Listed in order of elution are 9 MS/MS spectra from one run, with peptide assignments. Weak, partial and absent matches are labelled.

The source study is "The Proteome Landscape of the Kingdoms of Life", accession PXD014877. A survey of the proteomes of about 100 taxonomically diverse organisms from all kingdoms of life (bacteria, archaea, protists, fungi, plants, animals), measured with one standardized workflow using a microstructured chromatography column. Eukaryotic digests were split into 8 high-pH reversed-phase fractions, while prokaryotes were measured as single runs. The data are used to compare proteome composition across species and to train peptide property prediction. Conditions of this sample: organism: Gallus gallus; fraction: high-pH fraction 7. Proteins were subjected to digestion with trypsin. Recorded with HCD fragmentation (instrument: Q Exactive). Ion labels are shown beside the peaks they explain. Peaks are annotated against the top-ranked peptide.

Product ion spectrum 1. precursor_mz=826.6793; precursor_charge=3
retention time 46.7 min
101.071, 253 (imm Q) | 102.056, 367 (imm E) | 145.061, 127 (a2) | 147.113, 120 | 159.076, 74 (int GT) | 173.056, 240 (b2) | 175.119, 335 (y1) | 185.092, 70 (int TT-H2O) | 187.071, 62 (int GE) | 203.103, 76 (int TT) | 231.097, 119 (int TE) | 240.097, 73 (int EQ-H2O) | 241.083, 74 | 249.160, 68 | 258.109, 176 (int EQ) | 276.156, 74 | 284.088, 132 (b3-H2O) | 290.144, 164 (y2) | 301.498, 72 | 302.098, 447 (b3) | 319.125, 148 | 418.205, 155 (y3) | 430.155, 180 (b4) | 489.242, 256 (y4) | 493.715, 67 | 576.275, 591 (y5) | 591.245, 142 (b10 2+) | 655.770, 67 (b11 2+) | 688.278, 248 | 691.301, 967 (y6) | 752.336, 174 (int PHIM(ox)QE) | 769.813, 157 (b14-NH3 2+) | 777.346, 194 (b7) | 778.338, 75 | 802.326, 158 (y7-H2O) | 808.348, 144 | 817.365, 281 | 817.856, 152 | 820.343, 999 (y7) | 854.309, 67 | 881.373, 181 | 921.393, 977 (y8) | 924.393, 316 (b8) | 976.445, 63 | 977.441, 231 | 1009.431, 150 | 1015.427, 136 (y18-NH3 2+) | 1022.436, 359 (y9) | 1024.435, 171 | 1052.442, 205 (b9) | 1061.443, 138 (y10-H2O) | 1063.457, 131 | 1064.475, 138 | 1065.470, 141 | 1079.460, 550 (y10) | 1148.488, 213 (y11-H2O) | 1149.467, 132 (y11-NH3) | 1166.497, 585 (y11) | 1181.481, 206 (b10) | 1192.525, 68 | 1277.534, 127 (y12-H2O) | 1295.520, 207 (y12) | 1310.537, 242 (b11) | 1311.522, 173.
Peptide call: DGEQPHIM(ox)QEESGTTEDSAQDR at M+2, probability 99%
Chemical formula: C96H150N30O45S
Taxon: Gallus gallus
Neutral mass: 2477.016 Da (M+2 peak)

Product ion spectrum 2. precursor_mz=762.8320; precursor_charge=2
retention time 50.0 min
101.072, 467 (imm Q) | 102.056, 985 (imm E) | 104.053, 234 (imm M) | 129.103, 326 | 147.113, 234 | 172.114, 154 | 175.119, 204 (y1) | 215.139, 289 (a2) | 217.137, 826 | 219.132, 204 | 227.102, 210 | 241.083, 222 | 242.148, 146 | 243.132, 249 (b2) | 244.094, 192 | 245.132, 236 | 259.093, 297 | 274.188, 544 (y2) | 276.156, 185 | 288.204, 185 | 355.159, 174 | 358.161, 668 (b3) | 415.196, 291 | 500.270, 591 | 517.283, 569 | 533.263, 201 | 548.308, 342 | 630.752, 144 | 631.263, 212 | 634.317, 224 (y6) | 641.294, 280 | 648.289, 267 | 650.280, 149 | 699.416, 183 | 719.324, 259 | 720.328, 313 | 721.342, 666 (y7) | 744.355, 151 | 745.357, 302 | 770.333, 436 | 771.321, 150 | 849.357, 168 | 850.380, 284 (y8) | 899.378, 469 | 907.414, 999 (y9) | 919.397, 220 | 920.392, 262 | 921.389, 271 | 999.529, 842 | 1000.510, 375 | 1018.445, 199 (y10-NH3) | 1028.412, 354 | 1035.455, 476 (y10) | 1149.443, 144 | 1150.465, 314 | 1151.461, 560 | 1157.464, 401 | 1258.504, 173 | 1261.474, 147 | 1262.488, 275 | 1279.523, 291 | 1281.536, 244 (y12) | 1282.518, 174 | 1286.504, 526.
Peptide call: IEDMQGESGSTDVR at M+1, probability 90%
Chemical formula: C59H98N18O27S
Neutral mass: 1523.649 Da (M+1 peak)

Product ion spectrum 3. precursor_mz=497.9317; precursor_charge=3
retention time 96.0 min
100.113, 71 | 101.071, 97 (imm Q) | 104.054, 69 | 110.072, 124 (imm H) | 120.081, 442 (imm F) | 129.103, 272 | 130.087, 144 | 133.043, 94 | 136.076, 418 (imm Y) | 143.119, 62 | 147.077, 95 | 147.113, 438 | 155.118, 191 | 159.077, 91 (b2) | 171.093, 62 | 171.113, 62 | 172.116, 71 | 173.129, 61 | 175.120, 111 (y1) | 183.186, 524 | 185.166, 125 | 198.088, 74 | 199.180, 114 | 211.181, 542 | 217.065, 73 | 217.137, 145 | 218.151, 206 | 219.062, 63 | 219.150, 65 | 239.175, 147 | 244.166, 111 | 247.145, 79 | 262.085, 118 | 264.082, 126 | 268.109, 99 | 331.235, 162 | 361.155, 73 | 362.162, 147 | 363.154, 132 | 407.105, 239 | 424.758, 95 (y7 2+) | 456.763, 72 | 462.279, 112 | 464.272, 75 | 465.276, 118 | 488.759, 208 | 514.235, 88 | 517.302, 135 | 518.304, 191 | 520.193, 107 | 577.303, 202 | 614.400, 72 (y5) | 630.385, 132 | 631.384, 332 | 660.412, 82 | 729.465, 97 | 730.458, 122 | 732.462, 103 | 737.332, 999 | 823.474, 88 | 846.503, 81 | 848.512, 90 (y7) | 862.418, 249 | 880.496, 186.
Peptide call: TGFYSSPHLVQVR at M+1, probability 30%
Neutral mass: 1490.773 Da (M+1 peak)

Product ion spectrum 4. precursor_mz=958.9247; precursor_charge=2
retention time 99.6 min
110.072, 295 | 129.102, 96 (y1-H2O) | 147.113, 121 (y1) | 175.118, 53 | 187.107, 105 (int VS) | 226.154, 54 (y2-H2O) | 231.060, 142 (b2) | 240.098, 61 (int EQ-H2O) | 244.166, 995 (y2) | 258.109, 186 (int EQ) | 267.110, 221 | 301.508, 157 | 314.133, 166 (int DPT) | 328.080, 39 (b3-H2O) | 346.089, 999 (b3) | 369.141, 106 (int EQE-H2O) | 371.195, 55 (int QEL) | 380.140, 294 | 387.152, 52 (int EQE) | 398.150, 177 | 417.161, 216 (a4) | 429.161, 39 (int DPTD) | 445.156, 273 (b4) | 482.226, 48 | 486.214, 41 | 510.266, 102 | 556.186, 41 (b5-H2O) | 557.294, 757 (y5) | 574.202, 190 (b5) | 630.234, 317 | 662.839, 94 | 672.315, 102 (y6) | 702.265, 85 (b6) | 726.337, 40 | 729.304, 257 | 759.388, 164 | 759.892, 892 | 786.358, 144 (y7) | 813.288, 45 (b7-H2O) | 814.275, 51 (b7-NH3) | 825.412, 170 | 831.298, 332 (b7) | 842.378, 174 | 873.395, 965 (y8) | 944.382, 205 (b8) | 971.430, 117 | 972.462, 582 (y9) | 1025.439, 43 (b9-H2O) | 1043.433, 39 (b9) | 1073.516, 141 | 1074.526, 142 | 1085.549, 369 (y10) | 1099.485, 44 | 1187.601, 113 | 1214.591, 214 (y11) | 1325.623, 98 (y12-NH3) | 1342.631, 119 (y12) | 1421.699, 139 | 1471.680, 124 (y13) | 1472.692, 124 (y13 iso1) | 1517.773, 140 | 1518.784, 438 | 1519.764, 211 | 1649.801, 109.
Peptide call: DDDVEQELVSNDPTDPK at M+1, probability 99%
Chemical formula: C78H122N20O36
Taxon: Gallus gallus
Neutral mass: 1915.835 Da (M+1 peak)

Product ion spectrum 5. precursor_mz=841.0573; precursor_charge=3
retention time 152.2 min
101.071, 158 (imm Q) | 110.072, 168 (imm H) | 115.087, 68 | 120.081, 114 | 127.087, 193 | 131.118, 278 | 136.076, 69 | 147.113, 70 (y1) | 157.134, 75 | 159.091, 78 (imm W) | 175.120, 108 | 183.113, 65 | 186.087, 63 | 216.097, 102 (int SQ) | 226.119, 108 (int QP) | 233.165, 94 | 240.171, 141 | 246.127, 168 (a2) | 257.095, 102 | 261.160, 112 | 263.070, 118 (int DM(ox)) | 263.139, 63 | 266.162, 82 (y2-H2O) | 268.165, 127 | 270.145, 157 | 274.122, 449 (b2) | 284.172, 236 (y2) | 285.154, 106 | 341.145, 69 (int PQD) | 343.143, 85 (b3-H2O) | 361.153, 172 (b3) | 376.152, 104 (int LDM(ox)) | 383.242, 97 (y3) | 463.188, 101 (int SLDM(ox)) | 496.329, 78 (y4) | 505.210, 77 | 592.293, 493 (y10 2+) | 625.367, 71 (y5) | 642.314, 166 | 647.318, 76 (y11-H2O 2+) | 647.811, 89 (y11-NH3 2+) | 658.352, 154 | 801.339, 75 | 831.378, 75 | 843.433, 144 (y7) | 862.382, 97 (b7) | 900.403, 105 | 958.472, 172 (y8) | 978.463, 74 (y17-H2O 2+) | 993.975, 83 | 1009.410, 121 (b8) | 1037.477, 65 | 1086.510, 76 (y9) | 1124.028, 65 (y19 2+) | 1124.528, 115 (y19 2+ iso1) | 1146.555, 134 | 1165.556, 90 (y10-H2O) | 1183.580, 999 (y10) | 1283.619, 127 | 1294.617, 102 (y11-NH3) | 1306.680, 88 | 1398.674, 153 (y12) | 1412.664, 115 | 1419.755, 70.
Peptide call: IC(cam)SWSLDM(ox)LSQPQDSMELVHK at M+1, probability 99%
Chemical formula: C107H170N28O36S3
Neutral mass: 2520.150 Da (M+1 peak)

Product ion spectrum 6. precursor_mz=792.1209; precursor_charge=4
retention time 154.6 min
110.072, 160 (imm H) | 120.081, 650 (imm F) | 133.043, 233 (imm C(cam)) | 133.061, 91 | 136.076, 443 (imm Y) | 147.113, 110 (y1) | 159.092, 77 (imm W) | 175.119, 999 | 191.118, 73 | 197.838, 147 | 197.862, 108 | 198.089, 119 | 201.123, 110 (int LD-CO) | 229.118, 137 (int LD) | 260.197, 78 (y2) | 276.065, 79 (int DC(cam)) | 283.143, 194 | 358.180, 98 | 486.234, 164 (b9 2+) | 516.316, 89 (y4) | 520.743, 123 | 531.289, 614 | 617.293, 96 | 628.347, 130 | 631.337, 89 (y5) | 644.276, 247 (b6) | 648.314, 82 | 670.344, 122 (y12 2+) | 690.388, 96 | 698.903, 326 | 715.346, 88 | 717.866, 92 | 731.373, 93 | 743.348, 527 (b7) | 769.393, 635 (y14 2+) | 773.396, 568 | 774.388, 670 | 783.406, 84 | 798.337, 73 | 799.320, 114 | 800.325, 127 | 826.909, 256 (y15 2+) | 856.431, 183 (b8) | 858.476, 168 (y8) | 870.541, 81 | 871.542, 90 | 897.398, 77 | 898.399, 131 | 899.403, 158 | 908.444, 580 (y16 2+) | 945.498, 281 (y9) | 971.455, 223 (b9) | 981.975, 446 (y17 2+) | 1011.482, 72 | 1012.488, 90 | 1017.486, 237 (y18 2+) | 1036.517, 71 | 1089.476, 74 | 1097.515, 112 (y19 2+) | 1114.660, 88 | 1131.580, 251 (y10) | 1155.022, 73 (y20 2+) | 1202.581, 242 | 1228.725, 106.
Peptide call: YQHSGAVLDC(cam)AFYDPTHAWSGGLDQQLK at M+1, probability 99%
Chemical formula: C141H202N38O44S
Neutral mass: 3164.454 Da (M+1 peak)

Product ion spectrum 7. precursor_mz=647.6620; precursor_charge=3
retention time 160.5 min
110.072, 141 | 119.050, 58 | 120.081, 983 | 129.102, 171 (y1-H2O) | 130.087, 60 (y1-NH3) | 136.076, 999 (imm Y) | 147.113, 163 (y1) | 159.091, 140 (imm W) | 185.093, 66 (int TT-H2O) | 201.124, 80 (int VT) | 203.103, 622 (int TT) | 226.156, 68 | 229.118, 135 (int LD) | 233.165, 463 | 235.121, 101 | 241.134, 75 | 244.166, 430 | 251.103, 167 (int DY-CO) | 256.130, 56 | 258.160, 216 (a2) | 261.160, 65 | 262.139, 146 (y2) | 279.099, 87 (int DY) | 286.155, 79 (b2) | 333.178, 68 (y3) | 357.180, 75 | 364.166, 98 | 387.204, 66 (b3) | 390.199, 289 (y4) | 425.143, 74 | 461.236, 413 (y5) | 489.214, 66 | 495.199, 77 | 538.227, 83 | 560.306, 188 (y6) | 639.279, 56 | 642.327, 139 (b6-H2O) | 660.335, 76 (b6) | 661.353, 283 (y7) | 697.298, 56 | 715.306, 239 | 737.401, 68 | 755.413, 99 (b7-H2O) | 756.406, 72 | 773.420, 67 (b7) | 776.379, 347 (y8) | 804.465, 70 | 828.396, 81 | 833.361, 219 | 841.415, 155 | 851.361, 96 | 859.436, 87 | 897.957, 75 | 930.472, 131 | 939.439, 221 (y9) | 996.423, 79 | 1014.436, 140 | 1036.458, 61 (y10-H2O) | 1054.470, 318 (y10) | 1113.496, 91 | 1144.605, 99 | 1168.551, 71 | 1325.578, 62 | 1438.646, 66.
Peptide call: WVTTATLLDYDTVAGADK at M+1, probability 99%
Chemical formula: C87H134N20O30
Neutral mass: 1939.964 Da (M+1 peak)

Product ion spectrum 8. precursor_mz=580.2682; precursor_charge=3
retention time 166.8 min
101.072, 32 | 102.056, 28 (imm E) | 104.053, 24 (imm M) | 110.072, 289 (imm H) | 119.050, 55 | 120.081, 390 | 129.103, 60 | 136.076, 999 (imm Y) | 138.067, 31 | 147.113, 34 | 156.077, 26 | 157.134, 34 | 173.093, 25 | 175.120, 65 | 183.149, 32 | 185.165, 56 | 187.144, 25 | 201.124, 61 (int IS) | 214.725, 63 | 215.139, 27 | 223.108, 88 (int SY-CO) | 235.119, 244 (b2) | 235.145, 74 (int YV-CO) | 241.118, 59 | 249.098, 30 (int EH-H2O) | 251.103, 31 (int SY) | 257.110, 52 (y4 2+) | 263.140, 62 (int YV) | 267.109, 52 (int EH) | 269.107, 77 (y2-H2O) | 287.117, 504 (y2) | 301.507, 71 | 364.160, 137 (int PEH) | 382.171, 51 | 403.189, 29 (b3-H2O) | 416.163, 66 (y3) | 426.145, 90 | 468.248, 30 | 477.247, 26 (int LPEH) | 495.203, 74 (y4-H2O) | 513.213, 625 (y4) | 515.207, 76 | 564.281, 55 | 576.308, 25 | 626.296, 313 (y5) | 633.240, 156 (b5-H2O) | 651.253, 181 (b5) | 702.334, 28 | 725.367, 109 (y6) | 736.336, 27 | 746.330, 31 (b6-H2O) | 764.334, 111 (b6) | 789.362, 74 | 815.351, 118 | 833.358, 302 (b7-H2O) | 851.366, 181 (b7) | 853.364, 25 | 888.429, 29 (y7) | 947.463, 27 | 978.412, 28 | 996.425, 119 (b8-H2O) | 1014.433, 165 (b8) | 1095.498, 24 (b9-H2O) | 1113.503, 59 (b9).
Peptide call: HPWDDISYVLPEHM, probability 99%
Chemical formula: C80H111N19O23S
Precursor mass error: +0.4 ppm
Neutral mass: 1737.783 Da

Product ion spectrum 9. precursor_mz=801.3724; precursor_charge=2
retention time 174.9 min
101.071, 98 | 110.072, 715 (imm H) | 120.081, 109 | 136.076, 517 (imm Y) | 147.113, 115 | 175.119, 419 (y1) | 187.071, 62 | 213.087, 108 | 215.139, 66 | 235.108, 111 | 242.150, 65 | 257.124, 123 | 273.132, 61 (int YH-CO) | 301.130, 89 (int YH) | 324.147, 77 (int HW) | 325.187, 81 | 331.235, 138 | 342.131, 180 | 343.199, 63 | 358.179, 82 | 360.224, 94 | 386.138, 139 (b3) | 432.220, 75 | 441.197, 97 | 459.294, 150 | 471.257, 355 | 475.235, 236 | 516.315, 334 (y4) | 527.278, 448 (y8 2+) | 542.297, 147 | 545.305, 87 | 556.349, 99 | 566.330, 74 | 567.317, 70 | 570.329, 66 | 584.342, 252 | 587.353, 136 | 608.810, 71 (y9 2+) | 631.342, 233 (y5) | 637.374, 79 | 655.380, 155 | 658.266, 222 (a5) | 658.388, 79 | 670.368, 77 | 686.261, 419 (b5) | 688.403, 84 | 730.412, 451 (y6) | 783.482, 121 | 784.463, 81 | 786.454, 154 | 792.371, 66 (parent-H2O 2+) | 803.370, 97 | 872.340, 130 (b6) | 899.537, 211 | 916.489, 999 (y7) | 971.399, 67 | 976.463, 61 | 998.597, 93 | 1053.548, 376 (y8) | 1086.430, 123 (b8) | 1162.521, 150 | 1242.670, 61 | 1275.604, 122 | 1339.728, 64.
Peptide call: C(pyrocam)ELYHWVDLLDR, probability 70%
Neutral mass: 1600.730 Da